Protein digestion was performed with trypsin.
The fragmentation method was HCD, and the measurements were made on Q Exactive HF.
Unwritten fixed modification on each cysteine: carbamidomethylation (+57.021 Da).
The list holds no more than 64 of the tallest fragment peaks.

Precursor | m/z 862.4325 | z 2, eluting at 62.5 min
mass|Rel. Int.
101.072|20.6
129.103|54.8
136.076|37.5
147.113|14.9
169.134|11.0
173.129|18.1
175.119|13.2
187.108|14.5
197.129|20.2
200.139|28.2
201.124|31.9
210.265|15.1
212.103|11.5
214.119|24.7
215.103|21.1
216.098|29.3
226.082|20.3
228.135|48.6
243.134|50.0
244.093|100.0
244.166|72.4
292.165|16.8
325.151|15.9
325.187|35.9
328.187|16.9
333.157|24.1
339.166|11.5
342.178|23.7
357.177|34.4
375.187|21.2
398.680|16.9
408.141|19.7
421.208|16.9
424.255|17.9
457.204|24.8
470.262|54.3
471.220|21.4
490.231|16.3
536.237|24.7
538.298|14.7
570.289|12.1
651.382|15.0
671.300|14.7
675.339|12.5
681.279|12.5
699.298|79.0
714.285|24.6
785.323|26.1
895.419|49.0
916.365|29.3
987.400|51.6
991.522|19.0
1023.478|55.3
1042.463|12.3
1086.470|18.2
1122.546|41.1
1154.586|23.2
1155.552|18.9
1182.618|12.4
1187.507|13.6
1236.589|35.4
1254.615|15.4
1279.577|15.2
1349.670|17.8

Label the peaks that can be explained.
imm. Q	101.072
imm. Y	136.076
y(2)-H2O	243.134
b(2)	292.165
int(PVQ)	325.187
int(QVN)	342.178
y(3)-H2O	357.177
y(3)	375.187
int(YED)	408.141
b(3)	421.208
int(PVQV)	424.255
y(4)-H2O	470.262
int(NLNE)	471.220
b(4)	536.237
int(PVQVN)	538.298
int(PVQVNL)	651.382
a(5)	671.300
b(11)^2	675.339
b(5)	699.298
b(7)	895.419
b(8)	1023.478
b(9)	1122.546
b(10)	1236.589
b(11)	1349.670

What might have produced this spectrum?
{"KYEDYPVQVNLNEL": "99%"}

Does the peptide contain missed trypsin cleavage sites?
1 left uncut: after K1.